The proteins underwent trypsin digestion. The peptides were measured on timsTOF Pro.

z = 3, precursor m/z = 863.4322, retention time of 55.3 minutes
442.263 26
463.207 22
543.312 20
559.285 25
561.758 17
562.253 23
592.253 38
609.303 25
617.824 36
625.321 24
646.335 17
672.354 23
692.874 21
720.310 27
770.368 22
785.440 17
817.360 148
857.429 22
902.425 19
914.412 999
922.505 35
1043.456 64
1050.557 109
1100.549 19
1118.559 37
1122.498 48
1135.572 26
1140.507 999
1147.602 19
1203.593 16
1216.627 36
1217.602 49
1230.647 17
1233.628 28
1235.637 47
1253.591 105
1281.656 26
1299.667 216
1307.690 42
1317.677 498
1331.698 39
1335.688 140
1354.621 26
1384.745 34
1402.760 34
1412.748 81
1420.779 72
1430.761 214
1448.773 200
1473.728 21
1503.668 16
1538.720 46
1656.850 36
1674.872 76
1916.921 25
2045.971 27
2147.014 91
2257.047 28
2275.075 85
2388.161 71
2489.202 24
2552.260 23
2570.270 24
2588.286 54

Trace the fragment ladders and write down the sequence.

The precursor's neutral mass is 2587.275 Da, given m/z 863.4322 and charge 3+.

With water plus a proton (19.018) as the starting point, the y ladder from the C-terminus reads:
y? 463.207: +444.189 = a gap of unknown composition
y? 592.253: +129.046 = E
y? 720.310: +128.057 = Q
y? 817.360: +97.050 = P
y? 914.412: +97.052 = P
y? 1043.456: +129.044 = E
y? 1140.507: +97.051 = P
y? 1253.591: +113.084 = L/I
y? 1538.720: +285.129 = a gap, perhaps E + R, or V + W
y? 1916.921: +378.201 = a gap of unknown composition
y? 2045.971: +129.050 = E
y? 2147.014: +101.043 = T
y? 2275.075: +128.061 = Q
y? 2388.161: +113.086 = L/I
y? 2489.202: +101.041 = T
Last y -> MH+ (whole peptide): 99.08 = V

b series, N-terminal end first, starting from the mass of a proton (1.007):
b? 442.263: +441.256 = a gap of unknown composition
b? 543.312: +101.049 = T
b? 672.354: +129.042 = E
b? 785.440: +113.086 = L/I
b? 922.505: +137.065 = H
b? 1050.557: +128.052 = Q
b? 1147.602: +97.045 = P
b? 1335.688: +188.086 = a gap, perhaps S + T
b? 1448.773: +113.085 = L/I
b? 1674.872: +226.099 = a gap, perhaps E + P

Partial sequence: VTLQTELHQP<188.086>LPEPPQE<444.189>. Any L could be I.

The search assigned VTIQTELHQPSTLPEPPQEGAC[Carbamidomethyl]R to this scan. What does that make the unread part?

The gap of 188.086 is ST, calculated 188.080.
The gap of 444.189 is GAC[Carbamidomethyl]R, calculated 444.190.
Total: 2587.270 Da calculated, 2587.275 Da from the precursor.

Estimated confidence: very strong, 99%
Fragment matches:
463.207,y4
592.253,y5
720.310,y6
817.360,y7
914.412,y8
1043.456,y9
1140.507,y10
1253.591,y11
1538.720,y14
902.425,y16++
1916.921,y17
2045.971,y18
2147.014,y19
2275.075,y20
2388.161,y21
2489.202,y22
442.263,b4
543.312,b5
672.354,b6
785.440,b7
922.505,b8
1050.557,b9
1147.602,b10
617.824,b11++
1335.688,b12
1448.773,b13
1674.872,b15
1122.498,y10-H2O
561.758,y10-H2O++
2257.047,y20-H2O
1216.627,b11-H2O
1217.602,b11-NH3
1317.677,b12-H2O
1430.761,b13-H2O
1656.850,b15-H2O
1118.559,b21-H2O++
1307.690,a12
1420.779,a13
857.429,precursor-H2O+++
2588.286,precursor
625.321,internal PSTLPE